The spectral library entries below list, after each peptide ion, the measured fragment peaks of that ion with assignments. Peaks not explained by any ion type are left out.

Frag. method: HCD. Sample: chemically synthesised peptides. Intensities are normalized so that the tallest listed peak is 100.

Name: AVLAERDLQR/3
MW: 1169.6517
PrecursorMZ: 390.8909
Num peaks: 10
143.118 20 a2
171.113 9 b2
334.189 2 y8³⁺
344.199 1 y5²⁺
408.720 3 y6²⁺
416.263 1 y3
444.238 17 y7²⁺
492.268 1 y8-NH3²⁺
500.780 100 y8²⁺
550.315 6 y9²⁺
Posterior probability: 99%

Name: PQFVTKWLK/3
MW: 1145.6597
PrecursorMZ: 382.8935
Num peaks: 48
120.081 5 imm(F)
129.103 66 y1-H2O
130.087 21 y1-NH3
130.104 3 y1-H2O M+1
147.113 31 y1
159.092 11 imm(W)
198.124 8 a2
215.128 5 y3-NH3²⁺
219.149 8 int(FV-CO)
223.642 5 y3²⁺
226.119 39 b2
230.150 8 int(TK)
247.145 4 int(FV)
248.139 4 int(QF-CO)
260.197 11 y2
272.176 9 int(WL-CO)
276.136 3 int(QF)
279.176 5 y4-NH3²⁺
287.689 8 y4²⁺
300.172 5 int(WL)
338.213 13 y5²⁺
342.199 4 b6-H2O²⁺
373.188 37 b3
376.891 45 p-H2O³⁺
377.222 100 p-NH3³⁺
387.745 5 y6²⁺
428.265 4 y3-H2O
435.237 8 b7-H2O²⁺
444.248 17 b7²⁺
446.277 48 y3
452.277 3 y7-H2O²⁺
461.282 45 y7²⁺
472.256 30 b4
492.275 4 b8-NH3²⁺
500.785 16 b8²⁺
516.306 38 y8-H2O²⁺
516.801 70 y8-NH3²⁺
525.311 32 y8²⁺
529.317 3 int(TKWL)
555.293 8 b5-H2O
556.279 2 b5-NH3
573.303 8 b5
574.376 17 y4
657.410 3 y5-H2O
675.419 21 y5
701.397 5 b6
774.490 5 y6
887.476 2 b7
Posterior probability: 99%